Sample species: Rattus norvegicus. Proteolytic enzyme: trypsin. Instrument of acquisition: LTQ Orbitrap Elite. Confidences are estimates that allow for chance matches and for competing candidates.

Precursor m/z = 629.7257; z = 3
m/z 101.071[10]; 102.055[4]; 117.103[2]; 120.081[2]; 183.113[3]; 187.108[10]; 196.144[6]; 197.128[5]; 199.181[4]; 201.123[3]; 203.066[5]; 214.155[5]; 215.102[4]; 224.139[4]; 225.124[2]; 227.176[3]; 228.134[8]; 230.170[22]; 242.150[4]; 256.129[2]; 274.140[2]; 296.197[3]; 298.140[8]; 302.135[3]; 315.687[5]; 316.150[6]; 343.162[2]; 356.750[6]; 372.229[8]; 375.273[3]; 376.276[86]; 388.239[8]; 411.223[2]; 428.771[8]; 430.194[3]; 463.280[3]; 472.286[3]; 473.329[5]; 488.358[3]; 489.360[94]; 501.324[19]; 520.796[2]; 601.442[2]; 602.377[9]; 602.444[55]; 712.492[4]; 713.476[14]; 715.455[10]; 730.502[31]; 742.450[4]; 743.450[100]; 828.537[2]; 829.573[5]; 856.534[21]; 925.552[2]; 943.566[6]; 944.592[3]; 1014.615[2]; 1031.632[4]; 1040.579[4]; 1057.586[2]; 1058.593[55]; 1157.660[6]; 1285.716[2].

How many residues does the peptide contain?
13 amino acid residues.

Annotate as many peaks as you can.
| m/z | ion |
|---|---|
| 376.276 | y1+ |
| 489.360 | y2+ |
| 602.444 | y3+ |
| 730.502 | y4+ |
| 829.573 | y5+ |
| 944.592 | y6+ |
| 1031.632 | y7+ |
| 388.239 | b2+ |
| 501.324 | b3+ |
| 743.450 | b5+ |
| 856.534 | b6+ |
| 943.566 | b7+ |
| 1058.593 | b8+ |
| 1157.660 | b9+ |
| 1285.716 | b10+ |
| 712.492 | y4-H2O+ |
| 713.476 | y4-NH3+ |
| 925.552 | b7-H2O+ |
| 1040.579 | b8-H2O+ |
| 473.329 | a3+ |
| 715.455 | a5+ |
| 828.537 | a6+ |
| 183.113 | internal-LS-H2O |
| 187.108 | internal-DV-CO |
| 199.181 | internal-IL-CO |
| 201.123 | internal-LS |
| 203.066 | internal-SD |
| 214.155 | internal-QL-CO |
| 215.102 | internal-DV |
| 227.176 | internal-IL |
| 228.134 | internal-VQ |
| 242.150 | internal-QL |
| 298.140 | internal-LSD-H2O |
| 302.135 | internal-SDV |
| 316.150 | internal-LSD |
| 343.162 | internal-DVQ |
| 430.194 | internal-SDVQ |
| 101.071 | imm Q |
| 102.055 | imm E |
| 230.170 | intact tag |

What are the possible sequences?
* (+229.16)-GTIEILSDVQLIK(+229.16), 99%

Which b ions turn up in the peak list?
b2, b3, b5, b6, b7, b8, b9 and b10.

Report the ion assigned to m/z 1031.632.
The ion at m/z 1031.632 is y7+, corresponding to the last 7 residues (SDVQLIK), charge 1+.

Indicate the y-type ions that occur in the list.
y1, y2, y3, y4, y5, y6 and y7.

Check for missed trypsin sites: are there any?
No.